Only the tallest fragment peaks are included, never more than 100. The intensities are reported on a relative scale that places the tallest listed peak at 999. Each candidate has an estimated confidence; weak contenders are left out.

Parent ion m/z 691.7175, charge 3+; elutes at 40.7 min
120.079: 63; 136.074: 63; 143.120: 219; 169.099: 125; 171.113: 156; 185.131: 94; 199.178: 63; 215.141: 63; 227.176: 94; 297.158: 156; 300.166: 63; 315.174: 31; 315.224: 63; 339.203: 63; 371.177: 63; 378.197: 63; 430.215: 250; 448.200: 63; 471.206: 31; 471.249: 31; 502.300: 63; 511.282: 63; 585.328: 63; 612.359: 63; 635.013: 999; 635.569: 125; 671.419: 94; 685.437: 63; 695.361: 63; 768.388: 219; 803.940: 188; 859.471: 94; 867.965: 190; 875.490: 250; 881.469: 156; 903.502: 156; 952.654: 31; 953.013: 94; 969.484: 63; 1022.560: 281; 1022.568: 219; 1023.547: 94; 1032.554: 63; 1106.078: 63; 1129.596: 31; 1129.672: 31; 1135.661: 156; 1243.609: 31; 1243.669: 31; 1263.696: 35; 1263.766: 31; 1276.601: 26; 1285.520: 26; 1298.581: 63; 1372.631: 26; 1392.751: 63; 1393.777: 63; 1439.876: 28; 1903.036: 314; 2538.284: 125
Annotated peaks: {"y6": 671.419, "y8 +GF": 875.490, "y9 +F": 1022.568, "y10 +I": 1135.661, "y11 +Q": 1263.696, "y12 +E": 1392.751, "y14^2+ +TI": 803.940, "y15^2+ +Q": 867.965, "y16^2+ +A": 903.502, "y17 +P": 1903.036, "y17^3+": 635.013, "b2 +GL": 171.113, "b4 +PA": 339.203, "y15-17^2+": 859.471, "a2": 143.120, "internal PAQ": 297.158, "immonium F": 120.079}
Assignment: GLPAQTIEQIFGFLKPEGK
ID confidence: 99%
Elemental formula: C97H153N23O27
Calculated mass: 2072.1306 Da
Mass error: +0.0 ppm
Bonds covered: 10 of 18
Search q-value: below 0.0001
Order not shown by the fragments: G1-L2, T6-I7, G12-F13, L14-K19

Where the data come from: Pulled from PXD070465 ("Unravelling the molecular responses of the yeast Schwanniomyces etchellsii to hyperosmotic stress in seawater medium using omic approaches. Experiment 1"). Sample conditions: organism: Schwanniomyces etchellsii; strain: CECT 11406; material: yeast cells. Enzyme used for proteolysis: trypsin. Spectra from TripleTOF 6600+.